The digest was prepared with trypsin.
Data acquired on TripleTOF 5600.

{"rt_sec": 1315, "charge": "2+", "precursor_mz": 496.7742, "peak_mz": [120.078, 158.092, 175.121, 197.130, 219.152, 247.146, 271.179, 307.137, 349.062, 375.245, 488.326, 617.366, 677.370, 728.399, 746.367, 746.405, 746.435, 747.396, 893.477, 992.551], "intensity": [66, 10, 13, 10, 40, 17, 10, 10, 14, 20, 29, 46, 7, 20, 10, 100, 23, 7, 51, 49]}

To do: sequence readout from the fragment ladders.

Precursor record: m/z 496.7742 | charge 2+ | neutral mass 991.534 Da.

Reading the y ions from the C-terminus, with water plus a proton (19.018) as the start:
y1 175.121: +156.103 = R
y3 375.245: +200.124 = possibly L/I + S, or T + V (order not shown)
y4 488.326: +113.081 = L/I
y5 617.366: +129.040 = E
y6 746.405: +129.039 = E
y7 893.477: +147.072 = F
Delta mass, final y ion to intact peptide (MH+): 99.06 = V

Result: VFEEL[200.124]R, incomplete where a mass is shown. L stands for leucine or isoleucine, which have the same mass.

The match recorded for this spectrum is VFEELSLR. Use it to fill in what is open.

SL weighs 200.116, for the gap of 200.124.
Whole peptide: calculated 991.534 Da, measured 991.534.

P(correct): 99%
Identified fragments: 120.078 (immonium F); 158.092 (y1-NH3); 175.121 (y1); 219.152 (a2); 247.146 (b2); 271.179 (y2-NH3); 375.245 (y3); 488.326 (y4); 617.366 (y5); 728.399 (y6-H2O); 746.405 (y6); 893.477 (y7); 992.551 (parent)